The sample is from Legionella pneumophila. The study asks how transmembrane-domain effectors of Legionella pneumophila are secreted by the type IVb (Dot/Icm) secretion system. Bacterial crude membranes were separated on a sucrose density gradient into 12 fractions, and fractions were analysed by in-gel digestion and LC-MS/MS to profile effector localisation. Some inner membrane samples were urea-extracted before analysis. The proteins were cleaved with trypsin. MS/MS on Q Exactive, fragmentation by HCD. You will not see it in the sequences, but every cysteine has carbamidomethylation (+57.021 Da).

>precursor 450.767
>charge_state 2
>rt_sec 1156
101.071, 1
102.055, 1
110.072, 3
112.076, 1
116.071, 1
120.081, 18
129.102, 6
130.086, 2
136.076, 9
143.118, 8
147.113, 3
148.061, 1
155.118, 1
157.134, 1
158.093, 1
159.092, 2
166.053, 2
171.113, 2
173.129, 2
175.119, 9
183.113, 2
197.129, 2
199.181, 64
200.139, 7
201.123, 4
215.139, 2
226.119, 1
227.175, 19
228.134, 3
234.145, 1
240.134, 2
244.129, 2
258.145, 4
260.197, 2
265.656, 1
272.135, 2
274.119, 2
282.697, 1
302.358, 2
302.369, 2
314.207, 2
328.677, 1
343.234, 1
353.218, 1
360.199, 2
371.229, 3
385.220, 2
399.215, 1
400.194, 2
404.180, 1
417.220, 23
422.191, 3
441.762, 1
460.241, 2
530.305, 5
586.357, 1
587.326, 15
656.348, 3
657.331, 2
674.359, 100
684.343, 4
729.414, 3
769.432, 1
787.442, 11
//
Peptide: LLSGLGANR, probability 0.99
Modifications: none
Chemical formula: C38H69N13O12
Share of listed intensity explained: 76%
Bonds covered: 7 of 8
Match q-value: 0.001
Residues the ladder does not order: A7-N8
Fragment assignments:
  143.118 internal GL-CO
  158.093 y1-NH3
  171.113 internal GL
  173.129 internal LS-CO
  175.119 y1
  183.113 internal LS-H2O
  199.181 a2
  201.123 internal LS
  227.175 b2
  228.134 internal GLG
  240.134 internal LSG-H2O
  258.145 internal LSG
  265.656 y5++
  272.135 y2-NH3
  314.207 b3
  328.677 y7-H2O++
  343.234 a4
  353.218 b4-H2O
  360.199 y3
  371.229 b4
  385.220 y8-H2O++
  400.194 y4-NH3
  417.220 y4
  441.762 precursor-H2O++
  530.305 y5
  587.326 y6
  656.348 y7-H2O
  657.331 y7-NH3
  674.359 y7
  769.432 y8-H2O
  787.442 y8